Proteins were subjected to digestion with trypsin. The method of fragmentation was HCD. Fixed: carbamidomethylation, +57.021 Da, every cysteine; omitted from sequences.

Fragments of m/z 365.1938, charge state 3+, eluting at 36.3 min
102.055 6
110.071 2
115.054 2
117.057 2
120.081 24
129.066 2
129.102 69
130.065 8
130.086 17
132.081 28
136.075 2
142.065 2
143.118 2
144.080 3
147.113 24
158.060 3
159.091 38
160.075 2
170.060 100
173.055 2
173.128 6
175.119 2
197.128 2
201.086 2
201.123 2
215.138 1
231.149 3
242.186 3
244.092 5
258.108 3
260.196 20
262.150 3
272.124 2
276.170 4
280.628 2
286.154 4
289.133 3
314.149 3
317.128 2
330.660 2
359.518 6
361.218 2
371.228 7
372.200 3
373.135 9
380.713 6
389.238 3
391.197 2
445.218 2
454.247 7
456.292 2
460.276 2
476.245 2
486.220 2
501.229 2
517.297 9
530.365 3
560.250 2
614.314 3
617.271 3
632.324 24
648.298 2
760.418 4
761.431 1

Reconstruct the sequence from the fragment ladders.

Charge 3+ and m/z 365.1938 put the neutral mass of the precursor at 1092.560 Da.

y ladder from the C-terminus, baseline water + proton = 19.018:
y1 147.113: +128.095 = K
y2 260.196: +113.083 = L/I
y3 389.238: +129.042 = E
y4 460.276: +71.038 = A
y5 517.297: +57.021 = G
y6 632.324: +115.027 = D
y7 760.418: +128.094 = K
Intact peptide (MH+) less the final y ion: 333.15 = a gap consistent with F + W

That gives [333.15 Da]KDGAELK; these steps do not settle the rest. Any L could be I.

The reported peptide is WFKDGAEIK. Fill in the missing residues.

- WF: calculated 333.148, observed 333.15
Its calculated mass is 1092.560 Da, and the precursor gives 1092.560.

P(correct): 99%
Peak identities: 129.102 (y1-H2O+), 159.091 (imm. W), 147.113 (y1+), 632.324 (y6+), 120.081 (imm. F), 260.196 (y2+), 130.086 (y1-NH3+), 373.135 (internal DGAE), 517.297 (y5+), 454.247 (y8++), 371.228 (y3-H2O+), 102.055 (imm. E), 380.713 (y7++), 359.518 (p-NH3+++), 244.092 (internal DGA), 760.418 (y7+), 258.108 (internal GAE), 389.238 (y3+), 372.200 (y7-NH3++), 617.271 (b5-NH3+), 614.314 (y6-H2O+), 242.186 (y2-H2O+), 280.628 (b4-NH3++), 391.197 (internal FKD), 460.276 (y4+), 445.218 (b3-NH3+), 560.250 (b4-NH3+)